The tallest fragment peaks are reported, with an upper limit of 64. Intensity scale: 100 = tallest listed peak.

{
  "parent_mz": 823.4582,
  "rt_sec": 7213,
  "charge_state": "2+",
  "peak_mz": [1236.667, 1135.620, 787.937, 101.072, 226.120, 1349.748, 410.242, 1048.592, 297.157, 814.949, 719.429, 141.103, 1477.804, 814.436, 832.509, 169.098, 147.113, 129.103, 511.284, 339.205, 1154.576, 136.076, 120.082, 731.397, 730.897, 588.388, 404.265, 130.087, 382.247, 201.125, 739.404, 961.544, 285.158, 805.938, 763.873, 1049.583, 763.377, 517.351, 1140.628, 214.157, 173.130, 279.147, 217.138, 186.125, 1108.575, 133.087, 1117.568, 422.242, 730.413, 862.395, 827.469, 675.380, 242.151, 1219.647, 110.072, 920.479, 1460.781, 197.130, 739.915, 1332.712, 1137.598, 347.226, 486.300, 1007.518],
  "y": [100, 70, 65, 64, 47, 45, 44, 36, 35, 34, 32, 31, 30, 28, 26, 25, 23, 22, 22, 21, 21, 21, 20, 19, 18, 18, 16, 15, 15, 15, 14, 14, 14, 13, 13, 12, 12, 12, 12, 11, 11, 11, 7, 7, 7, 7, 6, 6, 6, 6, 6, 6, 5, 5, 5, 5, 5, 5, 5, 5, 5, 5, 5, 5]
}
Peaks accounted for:
- 1236.667: y11
- 1135.620: y10
- 787.937: y14 2+
- 101.072: imm Q
- 226.120: int PQ
- 1349.748: y12
- 410.242: b4
- 1048.592: y9
- 297.157: b3
- 814.949: prec-NH3 2+
- 719.429: y6
- 141.103: a2
- 1477.804: y13
- 814.436: prec-H2O 2+
- 832.509: y7
- 169.098: b2
- 147.113: y1
- 129.103: y1-H2O
- 511.284: b5
- 339.205: int PQL
- 731.397: y13-NH3 2+ isotope
- 730.897: y13-NH3 2+
- 588.388: y5
- 404.265: y3
- 130.087: y1-NH3
- 382.247: a4
- 739.404: y13 2+
- 961.544: y8
- 517.351: y4
- 214.157: int QL-CO
- 279.147: b3-H2O
- 730.413: y13-H2O 2+
- 675.380: y12 2+
- 242.151: int QL
- 1219.647: y11-NH3
- 1460.781: y13-NH3
- 1332.712: y12-NH3
Peptide: APQLTSSELMAITRK (almost certain)
Modified residues: none
Elemental formula: C70H124N20O23S
Mass error: +9.1 ppm
Matched intensity: 80%
Bond coverage: 13 of 14
Protein: Alpha-fetoprotein (AFP, P02771)
Position in protein: 439-453
Organism: Homo sapiens

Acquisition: The sample is from Homo sapiens. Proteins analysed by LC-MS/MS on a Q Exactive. The sample: method: Q Exactive, LC-MS/MS. The proteins underwent trypsin digestion. Which fragmentation method? HCD.